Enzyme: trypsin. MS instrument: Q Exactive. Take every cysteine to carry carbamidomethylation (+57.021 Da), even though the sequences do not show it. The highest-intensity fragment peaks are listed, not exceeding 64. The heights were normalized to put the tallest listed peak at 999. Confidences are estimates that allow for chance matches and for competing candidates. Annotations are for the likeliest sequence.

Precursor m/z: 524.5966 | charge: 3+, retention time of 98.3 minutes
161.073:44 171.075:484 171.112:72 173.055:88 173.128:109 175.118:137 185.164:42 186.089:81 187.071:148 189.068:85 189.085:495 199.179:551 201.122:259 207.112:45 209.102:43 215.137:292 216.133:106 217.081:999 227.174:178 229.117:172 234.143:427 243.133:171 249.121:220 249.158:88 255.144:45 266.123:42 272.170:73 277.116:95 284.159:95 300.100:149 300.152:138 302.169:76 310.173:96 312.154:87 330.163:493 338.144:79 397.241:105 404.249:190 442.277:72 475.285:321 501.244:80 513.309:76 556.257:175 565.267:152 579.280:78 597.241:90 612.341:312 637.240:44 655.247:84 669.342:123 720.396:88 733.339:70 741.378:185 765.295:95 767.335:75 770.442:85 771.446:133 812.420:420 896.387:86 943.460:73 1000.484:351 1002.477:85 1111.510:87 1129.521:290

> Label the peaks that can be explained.
234.143 (y2) | 404.249 (y4) | 475.285 (y5) | 612.341 (y6) | 741.378 (y7) | 812.420 (y8) | 943.460 (y9) | 1000.484 (y10) | 1129.521 (y11) | 565.267 (y11^2+) | 217.081 (b2) | 330.163 (b3) | 216.133 (y2-H2O) | 1111.510 (y11-H2O) | 556.257 (y11-H2O^2+) | 669.342 (y13-H2O^2+) | 312.154 (b3-H2O) | 189.085 (a2) | 302.169 (a3) | 161.073 (GM-CO internal) | 171.112 (GI internal) | 173.128 (IS-CO internal) | 187.071 (EG internal) | 189.068 (GM internal) | 199.179 (LI-CO internal) | 201.122 (IS internal) | 209.102 (HA internal) | 215.137 (IE-CO internal) | 227.174 (LI internal) | 229.117 (DL internal) | 243.133 (IE internal) | 266.123 (HAG internal) | 300.152 (IEG internal) | 338.144 (AEH internal)

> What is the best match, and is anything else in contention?
  TDLIEGMAEHAGISK (prob. 0.99)

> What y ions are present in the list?
y2, y4, y5, y6, y7, y8, y9, y10 and y11.

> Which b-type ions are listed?
b2 and b3.

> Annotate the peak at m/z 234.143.
Identity of m/z 234.143: y2 - the last 2 residues (SK), charge 1+.

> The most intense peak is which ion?
The ion at m/z 217.081 is b2, corresponding to the first 2 residues (TD), charge 1+.